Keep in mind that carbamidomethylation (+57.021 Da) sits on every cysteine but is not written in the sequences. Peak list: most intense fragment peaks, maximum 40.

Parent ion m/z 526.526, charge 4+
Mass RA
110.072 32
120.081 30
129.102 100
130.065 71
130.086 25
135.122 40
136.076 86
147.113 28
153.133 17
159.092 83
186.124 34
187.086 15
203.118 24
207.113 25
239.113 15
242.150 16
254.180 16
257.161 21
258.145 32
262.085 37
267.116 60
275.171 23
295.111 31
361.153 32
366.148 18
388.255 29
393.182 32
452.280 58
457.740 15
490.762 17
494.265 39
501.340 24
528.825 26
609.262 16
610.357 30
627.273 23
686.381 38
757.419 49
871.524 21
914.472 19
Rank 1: ASTHETWAYGKEQILLQK (very likely)
Mods: none
Formula: C95H147N25O29
Theoretical neutral mass: 2102.0797 Da
Backbone bonds with an ion: 8 of 17
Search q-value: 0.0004
Source protein: Alpha-actinin-2 (Actn2, Q9JI91)
Location: 410-427
Organism: Mus musculus
Peak assignments: [(110.072, "imm(H)"), (129.102, "y(1)-H2O"), (130.086, "y(1)-NH3"), (136.076, "imm(Y)"), (147.113, "y(1)"), (159.092, "imm(W)"), (257.161, "y(2)-H2O"), (258.145, "y(2)-NH3"), (275.171, "y(2)"), (388.255, "y(3)"), (501.340, "y(4)"), (528.825, "y(9) 2+"), (609.262, "b(6)-H2O"), (610.357, "y(10) 2+"), (627.273, "b(6)"), (871.524, "y(7)")]

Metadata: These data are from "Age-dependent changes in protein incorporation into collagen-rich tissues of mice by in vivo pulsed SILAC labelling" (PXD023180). Sample source (organism): Mus musculus. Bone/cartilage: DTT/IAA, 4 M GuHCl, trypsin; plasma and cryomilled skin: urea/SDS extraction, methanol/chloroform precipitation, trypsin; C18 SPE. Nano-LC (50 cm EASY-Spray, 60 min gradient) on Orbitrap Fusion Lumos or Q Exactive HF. Recorded for this sample: treatment: pulsed SILAC heavy lysine diet. The digesting enzyme was trypsin. The peptide ions were fragmented by HCD.